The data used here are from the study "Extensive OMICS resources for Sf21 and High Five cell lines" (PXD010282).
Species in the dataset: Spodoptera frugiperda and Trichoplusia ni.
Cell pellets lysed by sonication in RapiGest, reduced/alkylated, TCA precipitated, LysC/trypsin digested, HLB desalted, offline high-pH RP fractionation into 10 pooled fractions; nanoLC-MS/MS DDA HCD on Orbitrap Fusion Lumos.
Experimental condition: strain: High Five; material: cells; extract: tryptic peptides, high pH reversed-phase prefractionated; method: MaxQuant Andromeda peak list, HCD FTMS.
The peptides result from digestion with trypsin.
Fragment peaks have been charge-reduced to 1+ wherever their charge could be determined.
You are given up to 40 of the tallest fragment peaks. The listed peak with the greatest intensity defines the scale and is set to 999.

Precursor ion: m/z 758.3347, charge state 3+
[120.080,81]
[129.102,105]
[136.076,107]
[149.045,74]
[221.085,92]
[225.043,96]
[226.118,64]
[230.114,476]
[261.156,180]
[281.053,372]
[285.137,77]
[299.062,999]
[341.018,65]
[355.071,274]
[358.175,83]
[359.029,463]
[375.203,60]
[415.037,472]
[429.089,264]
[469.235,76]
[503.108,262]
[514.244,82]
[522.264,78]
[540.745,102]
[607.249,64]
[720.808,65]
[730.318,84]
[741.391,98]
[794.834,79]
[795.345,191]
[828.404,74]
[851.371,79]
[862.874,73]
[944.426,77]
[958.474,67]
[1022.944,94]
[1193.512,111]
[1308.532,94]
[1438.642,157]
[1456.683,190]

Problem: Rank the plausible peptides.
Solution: {"TQFHTVNHDSYEEYFNNK": "99%"}

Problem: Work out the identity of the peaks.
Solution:
b2 230.114
y2 261.156
y9 1193.512
immonium Y 136.076
y1-18 129.102
b9(2+) 540.745
y10 1308.532
b12(2+) 730.318
y3-17 358.175
b4 514.244
immonium F 120.080
b13(2+) 794.834
y4 522.264
b7 828.404
y3 375.203

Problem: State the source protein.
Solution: Arrestin domain-containing protein 17-like isoform X1 (LOC113503511, A0A7E5WKM4, Trichoplusia ni), residues 64 to 81.

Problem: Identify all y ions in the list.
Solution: y2, y3, y4, y9 and y10.

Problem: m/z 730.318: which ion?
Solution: You are looking at b12(2+) at m/z 730.318, which corresponds to the first 12 residues (TQFHTVNHDSYE), charge 2+.